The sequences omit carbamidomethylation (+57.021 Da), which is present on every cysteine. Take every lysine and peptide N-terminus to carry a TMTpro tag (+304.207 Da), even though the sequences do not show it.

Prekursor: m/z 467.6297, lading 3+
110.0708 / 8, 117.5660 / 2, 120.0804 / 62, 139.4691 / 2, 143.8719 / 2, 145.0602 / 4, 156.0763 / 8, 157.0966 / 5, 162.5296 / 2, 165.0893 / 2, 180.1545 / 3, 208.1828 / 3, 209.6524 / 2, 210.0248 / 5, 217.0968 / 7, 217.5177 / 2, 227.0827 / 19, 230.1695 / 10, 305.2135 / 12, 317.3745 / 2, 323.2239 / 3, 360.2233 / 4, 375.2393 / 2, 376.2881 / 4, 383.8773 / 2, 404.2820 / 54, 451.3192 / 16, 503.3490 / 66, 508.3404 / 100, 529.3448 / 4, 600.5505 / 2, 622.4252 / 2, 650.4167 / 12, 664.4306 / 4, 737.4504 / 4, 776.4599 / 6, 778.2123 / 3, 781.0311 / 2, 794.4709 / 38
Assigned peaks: 120.08 imm(F), 145.06 internal-SG, 157.10 internal-GV, 305.21 cleaved tag, 376.29 a1, 404.28 b1, 451.32 y1, 503.35 b2, 508.34 y2, 622.43 a3, 650.42 b3, 664.43 y4, 737.45 b4, 776.46 b5-H2O, 794.47 b5
Peptide candidates:
1) VVFSGVGK (near certain, 99%)
Mods: only the fixed ones | Formula: C53[13C]14H111N11[15N]4O16 | Theoretical neutral mass: 1399.8684 Da | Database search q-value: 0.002 | Measured neutral mass: 1399.867 Da

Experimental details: The digest was prepared with trypsin. Tandem mass spectra were obtained on Orbitrap Exploris 480. Processing: isotope clusters collapsed and converted to charge 1; other peaks left as measured.